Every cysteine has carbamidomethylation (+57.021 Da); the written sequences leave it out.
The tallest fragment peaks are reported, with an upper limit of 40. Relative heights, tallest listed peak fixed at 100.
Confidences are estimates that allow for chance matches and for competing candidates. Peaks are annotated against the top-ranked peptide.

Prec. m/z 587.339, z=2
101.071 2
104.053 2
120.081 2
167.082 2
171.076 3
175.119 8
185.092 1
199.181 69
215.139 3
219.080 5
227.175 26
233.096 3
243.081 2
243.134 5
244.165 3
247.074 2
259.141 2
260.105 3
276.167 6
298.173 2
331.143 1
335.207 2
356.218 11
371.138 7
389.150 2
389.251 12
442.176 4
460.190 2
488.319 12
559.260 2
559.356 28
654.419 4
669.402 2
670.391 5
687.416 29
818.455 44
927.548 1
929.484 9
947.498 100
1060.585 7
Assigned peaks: 175.119 (y1), 276.167 (y2), 389.251 (y3), 488.319 (y4), 559.356 (y5), 687.416 (y6), 818.455 (y7), 947.498 (y8), 1060.585 (y9), 227.175 (b2), 356.218 (b3), 259.141 (y2-NH3), 669.402 (y6-H2O), 670.391 (y6-NH3), 335.207 (y6-H2O 2+), 929.484 (y8-H2O), 199.181 (a2), 215.139 (internal-IT), 243.134 (internal-IE), 260.105 (internal-MQ), 331.143 (internal-MQA), 371.138 (internal-EMQ-H2O), 389.150 (internal-EMQ), 101.071 (imm. Q), 104.053 (imm. M)
Ranking:
  LIEMQAVITR (0.99)
Explained intensity: 91%
Bonds covered: 9 of 9
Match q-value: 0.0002
Source protein: Microtubule-associated protein (Tb11.01.3805, Q382Y3)
Measured neutral mass: 1172.663 Da
Order taken from the database: none

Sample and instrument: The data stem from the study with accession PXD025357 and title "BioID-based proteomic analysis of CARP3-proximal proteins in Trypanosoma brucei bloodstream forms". organism=Trypanosoma brucei. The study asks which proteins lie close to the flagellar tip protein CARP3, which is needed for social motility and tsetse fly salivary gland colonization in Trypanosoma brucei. Experimental condition: material: cells; time: bloodstream form. enzyme=trypsin. Which instrument? Q Exactive. These are deconvoluted peaks, so an ion of higher charge, the precursor included, can appear at its 1+ m/z.